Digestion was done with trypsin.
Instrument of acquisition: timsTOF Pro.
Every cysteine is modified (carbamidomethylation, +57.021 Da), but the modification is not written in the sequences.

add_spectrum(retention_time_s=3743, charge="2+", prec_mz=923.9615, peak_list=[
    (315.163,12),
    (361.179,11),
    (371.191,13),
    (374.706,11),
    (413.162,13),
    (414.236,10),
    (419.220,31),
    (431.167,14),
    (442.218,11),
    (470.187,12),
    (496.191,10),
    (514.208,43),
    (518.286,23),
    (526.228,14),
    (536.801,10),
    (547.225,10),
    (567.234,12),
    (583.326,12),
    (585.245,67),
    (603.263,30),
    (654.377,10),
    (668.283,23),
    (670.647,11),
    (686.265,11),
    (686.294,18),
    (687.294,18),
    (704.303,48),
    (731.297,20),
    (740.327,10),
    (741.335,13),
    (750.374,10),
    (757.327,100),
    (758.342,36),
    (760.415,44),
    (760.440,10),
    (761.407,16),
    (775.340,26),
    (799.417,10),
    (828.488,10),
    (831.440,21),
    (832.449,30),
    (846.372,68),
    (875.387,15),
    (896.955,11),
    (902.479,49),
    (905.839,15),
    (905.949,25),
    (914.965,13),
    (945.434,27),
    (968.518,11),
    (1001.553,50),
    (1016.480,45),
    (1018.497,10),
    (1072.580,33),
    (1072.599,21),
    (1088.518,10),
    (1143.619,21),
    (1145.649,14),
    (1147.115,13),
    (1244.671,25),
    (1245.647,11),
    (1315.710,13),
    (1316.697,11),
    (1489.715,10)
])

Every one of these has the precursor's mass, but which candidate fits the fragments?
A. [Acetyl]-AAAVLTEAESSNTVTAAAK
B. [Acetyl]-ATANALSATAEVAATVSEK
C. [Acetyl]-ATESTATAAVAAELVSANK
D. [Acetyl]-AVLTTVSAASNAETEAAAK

Option: C; peptide: [Acetyl]-ATESTATAAVAAELVSANK. How many b and y ions does each candidate match? 0 for A, 0 for B, 16 for C and 0 for D.

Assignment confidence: confident
Assignments: 757.327 = b8-H2O | 846.372 = b9 | 585.245 = b6-H2O | 1001.553 = y10 | 902.479 = y9 | 704.303 = b7 | 1016.480 = b11 | 760.415 = y7 | 514.208 = b5-H2O | 419.220 = y4 | 603.263 = b6 | 945.434 = b10 | 775.340 = b8 | 1244.671 = y13 | 518.286 = y5 | 831.440 = y8 | 1072.599 = y11 | 1143.619 = y12 | 686.294 = b7-H2O | 431.167 = b4 | 1315.710 = y14 | 914.965 = p-H2O++ | 371.191 = int(VAAE) | 413.162 = b4-H2O | 315.163 = y3-NH3 | 536.801 = y11++